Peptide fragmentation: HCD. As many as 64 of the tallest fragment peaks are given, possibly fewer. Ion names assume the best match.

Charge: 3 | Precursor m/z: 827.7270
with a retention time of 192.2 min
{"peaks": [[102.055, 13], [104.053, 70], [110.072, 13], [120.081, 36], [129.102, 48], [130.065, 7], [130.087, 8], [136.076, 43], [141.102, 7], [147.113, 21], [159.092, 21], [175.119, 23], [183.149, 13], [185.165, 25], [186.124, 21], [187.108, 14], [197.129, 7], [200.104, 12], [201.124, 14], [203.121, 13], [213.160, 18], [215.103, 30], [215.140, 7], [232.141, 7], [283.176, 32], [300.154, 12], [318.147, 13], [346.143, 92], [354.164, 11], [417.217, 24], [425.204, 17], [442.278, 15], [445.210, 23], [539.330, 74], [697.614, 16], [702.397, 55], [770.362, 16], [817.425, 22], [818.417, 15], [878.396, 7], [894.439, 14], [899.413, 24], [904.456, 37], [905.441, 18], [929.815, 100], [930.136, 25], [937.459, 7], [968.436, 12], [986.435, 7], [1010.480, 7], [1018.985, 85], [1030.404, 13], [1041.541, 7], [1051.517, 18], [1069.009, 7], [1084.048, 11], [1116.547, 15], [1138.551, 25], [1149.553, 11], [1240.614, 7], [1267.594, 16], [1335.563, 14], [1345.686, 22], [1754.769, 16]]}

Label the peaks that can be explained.
y1 +R 175.12, y2 +G 232.14, y4 +PL 442.28, y5 +P 539.33, y6 +Y 702.40, y7 +D 817.43, y8 +S 904.46, y9 +F 1051.52, y10 +S 1138.55, y11 +E 1267.59, y15 1754.77, y18²⁺ +PGK 1018.99, b2 +VD 215.10, b3 +M 346.14, b4 +V 445.21, y18-NH3²⁺ 1010.48, b9-H2O 937.46, a2 187.11, a3 318.15, a4 417.22, int. GK 186.12, int. VP 197.13, int. PGK 283.18, immonium E 102.06, immonium M 104.05, immonium F 120.08, immonium Y 136.08

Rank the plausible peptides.
VDMVPGKPMC(cam)VESFSDYPPLGR
Confidence: very strong

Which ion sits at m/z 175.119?
The ion y1 gives the peak at m/z 175.119; it corresponds to the last residue (R), charge 1+.